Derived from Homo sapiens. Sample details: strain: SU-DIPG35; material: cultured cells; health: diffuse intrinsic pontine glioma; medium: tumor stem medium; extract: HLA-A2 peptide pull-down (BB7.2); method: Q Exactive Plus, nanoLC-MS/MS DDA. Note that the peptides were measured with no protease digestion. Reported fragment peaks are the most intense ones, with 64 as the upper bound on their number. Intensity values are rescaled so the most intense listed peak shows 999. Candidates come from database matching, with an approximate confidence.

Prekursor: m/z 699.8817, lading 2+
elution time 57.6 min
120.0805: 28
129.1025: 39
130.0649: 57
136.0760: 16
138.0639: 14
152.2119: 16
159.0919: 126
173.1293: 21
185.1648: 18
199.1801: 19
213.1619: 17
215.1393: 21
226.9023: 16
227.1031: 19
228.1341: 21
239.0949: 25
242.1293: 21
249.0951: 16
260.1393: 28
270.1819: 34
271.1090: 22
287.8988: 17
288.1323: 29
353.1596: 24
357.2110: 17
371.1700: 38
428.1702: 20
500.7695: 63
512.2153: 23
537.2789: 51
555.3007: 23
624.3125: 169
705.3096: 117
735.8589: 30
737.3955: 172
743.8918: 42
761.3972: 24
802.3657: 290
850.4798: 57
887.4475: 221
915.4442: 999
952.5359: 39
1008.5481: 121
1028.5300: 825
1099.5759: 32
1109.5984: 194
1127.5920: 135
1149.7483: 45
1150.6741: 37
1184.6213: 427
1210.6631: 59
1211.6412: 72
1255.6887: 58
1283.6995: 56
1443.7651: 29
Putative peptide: [Gln->pyro-Glu]-QHARNDPLLVGVP
Certainty: secure, 99%
Not ruled out: none in contention
Chemical formula: C62H99N19O18 | Error: +5.2 ppm | Bond coverage: 8 of 12 | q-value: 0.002 | Protein match: Guanine nucleotide-binding protein G(I)/G(S)/G(O) subunit gamma-7 (GNG7, O60262) | Position in protein: 41-53 | Residues whose order the peaks leave open: Q1-H2, A3-D6
Explained peaks: 185.1648 is internal-LV-CO | 213.1619 is internal-LV | 215.1393 is y2 | 249.0951 is b2 | 270.1819 is internal-LVG | 353.1596 is b6++ | 555.3007 is b10-H2O++ | 705.3096 is b6 | 802.3657 is b7 | 887.4475 is a8 | 915.4442 is b8 | 1028.5300 is b9 | 1109.5984 is b10-H2O | 1127.5920 is b10 | 1150.6741 is y11 | 1184.6213 is b11 | 1255.6887 is a12 | 1283.6995 is b12
Further peaks fit a co-eluting peptide: WTTGTIISSQRF, 2+, precursor 698.86. Ions: 537.2789 is y4 | 624.3125 is y5 | 737.3955 is y6 | 850.4798 is y7 | 1008.5481 is y9